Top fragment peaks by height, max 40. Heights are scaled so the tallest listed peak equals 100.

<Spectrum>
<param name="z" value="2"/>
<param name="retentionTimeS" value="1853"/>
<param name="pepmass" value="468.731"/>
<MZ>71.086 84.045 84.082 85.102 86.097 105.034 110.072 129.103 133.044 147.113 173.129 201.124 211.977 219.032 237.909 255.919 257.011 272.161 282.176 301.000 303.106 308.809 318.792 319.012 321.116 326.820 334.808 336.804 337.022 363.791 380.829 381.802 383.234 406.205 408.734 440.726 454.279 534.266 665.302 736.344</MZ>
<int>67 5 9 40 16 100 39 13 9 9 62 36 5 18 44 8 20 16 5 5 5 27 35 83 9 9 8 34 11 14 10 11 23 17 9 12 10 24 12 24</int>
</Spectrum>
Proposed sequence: SLAMQSSGR
How sure: firm
PTMs: none | Elemental formula: C36H65N13O14S | Explained intensity: 23% | Backbone bonds with an ion: 4 of 8 | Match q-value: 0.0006 | Organism: Trypanosoma cruzi | Order not fixed by the main ion series: S1-L2, S6-R9
Explained peaks:
m/z 406.205: y4
m/z 534.266: y5
m/z 665.302: y6
m/z 736.344: y7
m/z 201.124: b2
m/z 272.161: b3
m/z 173.129: a2
m/z 84.045: imm Q-NH3
m/z 86.097: imm L/I

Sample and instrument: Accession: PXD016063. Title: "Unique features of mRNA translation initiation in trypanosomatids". Species in the dataset: Leishmania tarentolae and Trypanosoma cruzi strain CL Brener. The enzyme used for digestion was trypsin. The mass spectrometer used for acquisition was Q Exactive.